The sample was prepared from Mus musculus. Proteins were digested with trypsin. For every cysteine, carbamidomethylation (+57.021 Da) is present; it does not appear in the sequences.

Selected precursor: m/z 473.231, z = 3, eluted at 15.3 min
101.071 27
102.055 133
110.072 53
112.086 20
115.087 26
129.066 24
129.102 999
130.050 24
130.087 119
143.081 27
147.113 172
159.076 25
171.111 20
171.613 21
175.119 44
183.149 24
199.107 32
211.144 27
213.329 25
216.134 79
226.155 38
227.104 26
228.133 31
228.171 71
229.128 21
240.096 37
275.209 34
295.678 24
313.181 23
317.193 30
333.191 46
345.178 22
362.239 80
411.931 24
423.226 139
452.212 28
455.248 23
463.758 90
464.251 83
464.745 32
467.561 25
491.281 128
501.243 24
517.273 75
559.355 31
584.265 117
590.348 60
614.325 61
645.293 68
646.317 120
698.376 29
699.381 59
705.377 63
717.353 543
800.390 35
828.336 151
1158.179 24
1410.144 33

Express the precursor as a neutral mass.
That works out to 1416.671 Da: (m/z − 1.00728) × 3.

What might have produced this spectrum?
1. KPENDEDVESKK - 99%

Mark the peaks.
129.102 → y1-H2O
147.113 → y1
828.336 → b7
102.055 → E immonium
491.281 → y4
130.087 → y1-NH3
584.265 → b5
362.239 → y3
645.293 → y11^2
705.377 → y6
590.348 → y5
226.155 → b2
275.209 → y2
452.212 → b4-NH3
467.561 → prec-NH3^3
295.678 → y5^2
345.178 → internal-ESK